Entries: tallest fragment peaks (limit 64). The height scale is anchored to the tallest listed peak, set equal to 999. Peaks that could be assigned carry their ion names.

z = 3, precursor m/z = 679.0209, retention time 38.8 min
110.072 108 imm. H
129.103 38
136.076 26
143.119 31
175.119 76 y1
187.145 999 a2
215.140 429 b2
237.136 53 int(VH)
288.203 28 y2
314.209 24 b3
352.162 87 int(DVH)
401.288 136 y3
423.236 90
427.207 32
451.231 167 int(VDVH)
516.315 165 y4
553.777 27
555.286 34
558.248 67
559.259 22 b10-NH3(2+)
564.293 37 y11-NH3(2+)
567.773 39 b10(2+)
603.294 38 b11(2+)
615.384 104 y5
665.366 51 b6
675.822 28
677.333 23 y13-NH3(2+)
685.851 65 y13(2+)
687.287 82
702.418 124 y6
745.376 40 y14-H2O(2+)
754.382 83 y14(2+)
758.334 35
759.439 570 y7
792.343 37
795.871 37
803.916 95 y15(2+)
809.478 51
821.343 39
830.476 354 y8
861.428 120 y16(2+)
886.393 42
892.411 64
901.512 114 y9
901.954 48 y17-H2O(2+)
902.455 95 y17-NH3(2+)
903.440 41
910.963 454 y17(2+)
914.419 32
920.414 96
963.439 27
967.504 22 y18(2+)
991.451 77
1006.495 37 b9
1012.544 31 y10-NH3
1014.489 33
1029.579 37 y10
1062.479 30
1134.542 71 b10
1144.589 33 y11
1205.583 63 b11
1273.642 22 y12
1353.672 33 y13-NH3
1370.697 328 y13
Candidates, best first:
  TLVDVHPEDQAAGSVDILR, 0.99
Mass error: +1.3 ppm | Explained intensity: 83% | Bond coverage: 18 of 18 | From protein: Tuftelin (TUFT1, Q9NNX1) | Protein positions: 9-27 | Taxon: Homo sapiens | Precursor neutral mass: 2034.041 Da | Order not shown by the fragments: none

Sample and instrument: The sample was sourced from Homo sapiens. The method of fragmentation was HCD.